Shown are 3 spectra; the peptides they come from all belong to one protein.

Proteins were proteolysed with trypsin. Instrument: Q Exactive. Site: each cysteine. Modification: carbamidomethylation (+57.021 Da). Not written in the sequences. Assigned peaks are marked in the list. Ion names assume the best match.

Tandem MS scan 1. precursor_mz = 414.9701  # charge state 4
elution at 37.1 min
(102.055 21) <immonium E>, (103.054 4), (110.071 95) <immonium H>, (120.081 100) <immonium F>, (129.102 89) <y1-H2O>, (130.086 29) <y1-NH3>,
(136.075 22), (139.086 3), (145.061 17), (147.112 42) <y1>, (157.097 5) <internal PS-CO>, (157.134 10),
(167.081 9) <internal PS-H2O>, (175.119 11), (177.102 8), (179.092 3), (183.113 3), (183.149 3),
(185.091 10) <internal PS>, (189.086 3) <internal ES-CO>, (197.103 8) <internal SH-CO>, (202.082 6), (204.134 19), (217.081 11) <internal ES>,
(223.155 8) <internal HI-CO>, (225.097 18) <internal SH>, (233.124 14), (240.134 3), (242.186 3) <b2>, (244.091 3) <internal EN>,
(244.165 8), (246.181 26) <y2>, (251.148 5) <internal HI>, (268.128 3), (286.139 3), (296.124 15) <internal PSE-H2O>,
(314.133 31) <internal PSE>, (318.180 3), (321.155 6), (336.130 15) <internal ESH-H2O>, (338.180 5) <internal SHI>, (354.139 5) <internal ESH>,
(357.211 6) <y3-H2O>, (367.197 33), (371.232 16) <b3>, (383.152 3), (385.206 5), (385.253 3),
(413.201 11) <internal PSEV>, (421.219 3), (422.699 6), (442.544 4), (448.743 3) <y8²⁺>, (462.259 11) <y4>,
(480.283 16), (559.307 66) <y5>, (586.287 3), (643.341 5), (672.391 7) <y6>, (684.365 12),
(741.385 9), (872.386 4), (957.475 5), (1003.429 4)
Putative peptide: LKENFESHIPSEVK - 0.99
Probable co-eluting peptide: SGGFIYGK (2+, m/z 414.72): b2 145.061, b3 202.082, y2 204.134, y3 367.197, y4 480.283, y6 684.365

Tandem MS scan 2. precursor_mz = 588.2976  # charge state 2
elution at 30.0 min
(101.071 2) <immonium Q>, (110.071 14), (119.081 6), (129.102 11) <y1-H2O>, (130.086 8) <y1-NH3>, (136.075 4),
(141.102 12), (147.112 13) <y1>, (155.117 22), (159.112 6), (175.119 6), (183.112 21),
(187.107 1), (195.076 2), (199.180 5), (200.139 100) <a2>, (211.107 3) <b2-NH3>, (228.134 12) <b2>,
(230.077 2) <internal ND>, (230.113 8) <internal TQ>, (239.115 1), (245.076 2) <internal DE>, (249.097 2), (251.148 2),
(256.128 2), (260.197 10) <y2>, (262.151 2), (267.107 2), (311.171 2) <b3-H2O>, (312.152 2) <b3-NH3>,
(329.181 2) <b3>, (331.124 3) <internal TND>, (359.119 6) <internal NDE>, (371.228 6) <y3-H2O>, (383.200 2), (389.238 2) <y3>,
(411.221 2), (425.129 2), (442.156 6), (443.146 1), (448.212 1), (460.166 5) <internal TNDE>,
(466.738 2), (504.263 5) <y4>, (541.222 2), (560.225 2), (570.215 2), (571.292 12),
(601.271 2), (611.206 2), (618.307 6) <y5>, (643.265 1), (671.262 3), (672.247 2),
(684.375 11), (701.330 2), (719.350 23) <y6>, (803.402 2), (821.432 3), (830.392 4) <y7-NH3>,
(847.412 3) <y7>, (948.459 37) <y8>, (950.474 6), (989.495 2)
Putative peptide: NITQTNDELK - 0.99

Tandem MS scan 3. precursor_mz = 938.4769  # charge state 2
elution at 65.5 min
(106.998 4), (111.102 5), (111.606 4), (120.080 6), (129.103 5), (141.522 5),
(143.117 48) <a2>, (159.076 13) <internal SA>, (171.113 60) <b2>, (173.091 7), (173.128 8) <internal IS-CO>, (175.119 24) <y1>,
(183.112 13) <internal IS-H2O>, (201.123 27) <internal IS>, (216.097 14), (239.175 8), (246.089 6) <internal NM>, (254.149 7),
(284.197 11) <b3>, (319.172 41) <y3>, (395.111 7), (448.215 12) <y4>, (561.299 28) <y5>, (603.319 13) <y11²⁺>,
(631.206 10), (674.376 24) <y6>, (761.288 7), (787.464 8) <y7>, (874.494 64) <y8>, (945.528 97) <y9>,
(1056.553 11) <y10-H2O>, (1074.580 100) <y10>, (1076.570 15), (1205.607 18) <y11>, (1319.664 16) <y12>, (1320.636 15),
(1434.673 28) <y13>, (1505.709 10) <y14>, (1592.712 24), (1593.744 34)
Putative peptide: AVISADNMEASLILESGR - 0.99

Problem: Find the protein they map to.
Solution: Flagellar Assembly Protein A N-terminal region domain-containing protein (HMPREF9195_01537, A0AA87NLS8, Treponema medium).

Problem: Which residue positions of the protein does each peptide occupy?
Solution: NITQTNDELK (252-261), AVISADNMEASLILESGR (291-308), LKENFESHIPSEVK (668-681).

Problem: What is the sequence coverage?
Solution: They account for 42 of the protein's 733 residues (6%).